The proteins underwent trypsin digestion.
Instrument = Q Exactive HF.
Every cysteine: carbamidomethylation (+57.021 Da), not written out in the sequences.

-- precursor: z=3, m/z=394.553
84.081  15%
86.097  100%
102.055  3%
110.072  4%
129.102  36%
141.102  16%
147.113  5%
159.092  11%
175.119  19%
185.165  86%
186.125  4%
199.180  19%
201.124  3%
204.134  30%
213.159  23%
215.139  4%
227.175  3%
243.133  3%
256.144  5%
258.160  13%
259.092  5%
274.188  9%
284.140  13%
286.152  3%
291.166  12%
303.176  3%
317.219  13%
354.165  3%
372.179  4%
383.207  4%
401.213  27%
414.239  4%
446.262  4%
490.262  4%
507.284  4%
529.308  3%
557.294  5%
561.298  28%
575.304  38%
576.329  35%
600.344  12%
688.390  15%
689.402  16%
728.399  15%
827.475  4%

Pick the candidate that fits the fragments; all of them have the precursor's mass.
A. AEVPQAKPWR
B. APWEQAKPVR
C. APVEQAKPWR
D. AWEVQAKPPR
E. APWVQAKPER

Best fit: E

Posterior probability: 99%
Marked peaks: imm. K-NH3 at 84.081 | imm. E at 102.055 | a2 at 141.102 | imm. W at 159.092 | y1 at 175.119 | y2-H2O at 286.152 | y3 at 401.213 | y7++ at 414.239 | y8++ at 507.284 | y4 at 529.308 | y5 at 600.344 | y6 at 728.399 | y7 at 827.475